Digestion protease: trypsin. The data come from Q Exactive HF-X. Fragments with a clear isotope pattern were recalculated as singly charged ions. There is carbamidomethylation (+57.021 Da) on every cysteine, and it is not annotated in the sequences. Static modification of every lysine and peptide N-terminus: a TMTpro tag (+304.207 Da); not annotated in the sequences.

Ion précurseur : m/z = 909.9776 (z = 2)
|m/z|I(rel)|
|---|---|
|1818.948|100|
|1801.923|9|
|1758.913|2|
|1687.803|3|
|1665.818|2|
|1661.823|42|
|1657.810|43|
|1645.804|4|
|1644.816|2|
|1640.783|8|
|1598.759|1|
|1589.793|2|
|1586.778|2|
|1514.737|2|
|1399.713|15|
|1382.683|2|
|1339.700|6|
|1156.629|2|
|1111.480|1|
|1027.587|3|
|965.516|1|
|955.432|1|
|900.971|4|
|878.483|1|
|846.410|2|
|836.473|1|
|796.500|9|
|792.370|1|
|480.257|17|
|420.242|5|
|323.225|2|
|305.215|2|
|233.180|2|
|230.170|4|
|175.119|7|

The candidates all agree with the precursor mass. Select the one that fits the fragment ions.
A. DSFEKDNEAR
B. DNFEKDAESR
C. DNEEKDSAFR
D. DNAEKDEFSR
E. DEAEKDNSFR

The answer is C. A count of matched b and y ions gives 4 for A, 4 for B, 8 for C, 4 for D and 4 for E.

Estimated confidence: very strong, 99%
Interpreted peaks: y1 = 175.119, cleaved tag = 305.215, b1 = 420.242, y4 = 480.257, b4 = 792.370, prec-H2O²⁺ = 900.971, y6 = 1027.587, y7 = 1156.629, b6 = 1339.700, y9-NH3 = 1382.683, y9 = 1399.713, prec = 1818.948